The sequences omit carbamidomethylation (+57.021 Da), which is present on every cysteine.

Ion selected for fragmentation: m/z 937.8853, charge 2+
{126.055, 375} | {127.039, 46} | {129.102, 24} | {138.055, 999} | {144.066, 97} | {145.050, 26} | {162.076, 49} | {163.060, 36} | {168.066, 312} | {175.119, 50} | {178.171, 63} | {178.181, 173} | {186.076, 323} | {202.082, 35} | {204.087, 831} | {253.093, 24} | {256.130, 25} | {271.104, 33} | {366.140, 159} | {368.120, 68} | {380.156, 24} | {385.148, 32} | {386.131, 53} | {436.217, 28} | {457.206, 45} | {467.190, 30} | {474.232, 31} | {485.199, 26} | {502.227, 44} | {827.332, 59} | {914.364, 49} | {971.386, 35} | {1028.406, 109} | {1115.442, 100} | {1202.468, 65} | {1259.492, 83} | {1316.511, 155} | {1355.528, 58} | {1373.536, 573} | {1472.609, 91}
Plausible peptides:
- GGSSNVGGGSSGGSGSCSSSSR	very strong
Elemental formula: C66H111N27O35S
Calculated mass: 1873.7457 Da
Mass error: +5.5 ppm
Explained intensity: 31%
Bond coverage: 13 of 21
Organism: Mus musculus
Specificity: one end was not made by the enzyme
Order not shown by the fragments: G1-S3, S4-N5, G15-S18
Peak labels:
{126.055, 375} n/a | {127.039, 46} n/a | {129.102, 24} n/a | {138.055, 999} n/a | {144.066, 97} n/a | {145.050, 26} n/a | {162.076, 49} n/a | {163.060, 36} n/a | {168.066, 312} n/a | {175.119, 50} y1 | {178.171, 63} n/a | {178.181, 173} n/a | {186.076, 323} n/a | {202.082, 35} b3 | {204.087, 831} n/a | {253.093, 24} n/a | {256.130, 25} n/a | {271.104, 33} b4-H2O | {366.140, 159} n/a | {368.120, 68} n/a | {380.156, 24} n/a | {385.148, 32} b5-H2O | {386.131, 53} b5-NH3 | {436.217, 28} y4 | {457.206, 45} n/a | {467.190, 30} n/a | {474.232, 31} a6 | {485.199, 26} b6-NH3 | {502.227, 44} b6 | {827.332, 59} y8 | {914.364, 49} y9 | {971.386, 35} y10 | {1028.406, 109} y11 | {1115.442, 100} y12 | {1202.468, 65} y13 | {1259.492, 83} y14 | {1316.511, 155} y15 | {1355.528, 58} y16-H2O | {1373.536, 573} y16 | {1472.609, 91} y17

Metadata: Conditions of this sample: organism: Mus musculus; material: brain; treatment: sialidase. Digest: trypsin. Spectra from Orbitrap Fusion Lumos, fragmentation method HCD.